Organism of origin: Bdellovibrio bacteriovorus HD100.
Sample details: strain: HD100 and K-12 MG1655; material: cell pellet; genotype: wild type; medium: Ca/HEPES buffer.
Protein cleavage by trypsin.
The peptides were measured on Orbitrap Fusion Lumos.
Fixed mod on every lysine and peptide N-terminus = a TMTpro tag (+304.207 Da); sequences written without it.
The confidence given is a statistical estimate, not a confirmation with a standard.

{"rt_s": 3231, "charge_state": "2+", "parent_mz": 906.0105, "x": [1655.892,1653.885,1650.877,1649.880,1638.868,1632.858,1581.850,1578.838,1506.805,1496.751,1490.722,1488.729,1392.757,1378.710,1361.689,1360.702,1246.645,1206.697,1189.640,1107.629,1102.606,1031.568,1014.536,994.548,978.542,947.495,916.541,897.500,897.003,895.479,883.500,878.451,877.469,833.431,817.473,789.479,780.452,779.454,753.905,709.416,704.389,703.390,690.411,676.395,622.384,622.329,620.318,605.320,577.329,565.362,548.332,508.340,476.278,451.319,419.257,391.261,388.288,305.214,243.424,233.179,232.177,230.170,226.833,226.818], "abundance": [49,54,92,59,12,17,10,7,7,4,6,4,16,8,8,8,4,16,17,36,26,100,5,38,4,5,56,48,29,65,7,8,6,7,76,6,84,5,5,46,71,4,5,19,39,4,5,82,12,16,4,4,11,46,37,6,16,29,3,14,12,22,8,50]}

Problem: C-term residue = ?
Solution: K = lysine.

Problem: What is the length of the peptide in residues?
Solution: 12 amino acid residues.

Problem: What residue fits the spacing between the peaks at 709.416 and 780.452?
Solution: The observed gap, 71.036, agrees with the residue mass of alanine (A), 71.037.

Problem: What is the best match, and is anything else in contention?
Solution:
- NGEVLVDASGNK [99%]

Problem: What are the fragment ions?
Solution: 305.214 = cleaved tag | 391.261 = a1 | 419.257 = b1 | 451.319 = y1 | 476.278 = b2 | 548.332 = y2-NH3 | 565.362 = y2 | 577.329 = a3 | 605.320 = b3 | 622.384 = y3 | 676.395 = a4 | 704.389 = b4 | 709.416 = y4 | 780.452 = y5 | 789.479 = a5 | 817.473 = b5 | 877.469 = y6-H2O | 878.451 = y6-NH3 | 895.479 = y6 | 897.003 = p-H2O++ | 897.500 = p-NH3++ | 916.541 = b6 | 994.548 = y7 | 1014.536 = b7-NH3 | 1031.568 = b7 | 1102.606 = b8 | 1107.629 = y8 | 1189.640 = b9 | 1206.697 = y9 | 1360.702 = b11 | 1392.757 = y11

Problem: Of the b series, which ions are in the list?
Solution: b1, b2, b3, b4, b5, b6, b7, b8, b9 and b11.

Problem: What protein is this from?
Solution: PA14 domain-containing protein (Bd3184, Q6MIH4), residues 131 to 142.